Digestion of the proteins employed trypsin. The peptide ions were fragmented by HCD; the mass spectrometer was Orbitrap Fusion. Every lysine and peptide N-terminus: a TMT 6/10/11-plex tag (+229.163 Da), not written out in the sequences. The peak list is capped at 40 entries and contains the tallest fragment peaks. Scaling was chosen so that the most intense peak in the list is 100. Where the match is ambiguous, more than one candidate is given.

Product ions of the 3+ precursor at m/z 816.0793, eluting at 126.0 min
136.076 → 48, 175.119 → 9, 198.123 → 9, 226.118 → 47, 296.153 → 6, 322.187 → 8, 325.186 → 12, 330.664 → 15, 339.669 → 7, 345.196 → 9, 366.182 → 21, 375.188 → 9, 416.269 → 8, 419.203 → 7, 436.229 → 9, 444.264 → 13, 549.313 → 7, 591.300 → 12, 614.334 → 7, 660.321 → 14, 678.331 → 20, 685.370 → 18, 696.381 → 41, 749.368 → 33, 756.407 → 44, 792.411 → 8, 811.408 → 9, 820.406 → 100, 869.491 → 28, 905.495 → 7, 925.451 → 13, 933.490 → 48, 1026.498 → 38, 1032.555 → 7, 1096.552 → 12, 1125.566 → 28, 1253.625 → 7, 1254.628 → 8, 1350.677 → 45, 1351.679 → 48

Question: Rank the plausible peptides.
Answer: DVM[Oxidation]SAALYPQVTNDFLNFR (very high)

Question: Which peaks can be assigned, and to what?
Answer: 136.08 Imm-Y; 175.12 y1; 198.12 int(PQ-CO); 226.12 int(PQ); 322.19 y2; 325.19 int(PQV); 345.20 b1; 416.27 a2; 419.20 y3-NH3; 436.23 y3; 444.26 b2; 549.31 y4; 591.30 b3; 614.33 b4-CH4SO; 660.32 b4-H2O; 678.33 b4; 685.37 b5-CH4SO; 696.38 y5; 749.37 b5; 756.41 b6-CH4SO; 792.41 a6; 811.41 y6; 820.41 b6; 869.49 b7-CH4SO; 905.50 a7; 925.45 y7; 933.49 b7; 1026.50 y8; 1032.56 b8-CH4SO; 1096.55 b8; 1125.57 y9; 1253.63 y10; 1254.63 y10 M+1; 1350.68 y11; 1351.68 y11 M+1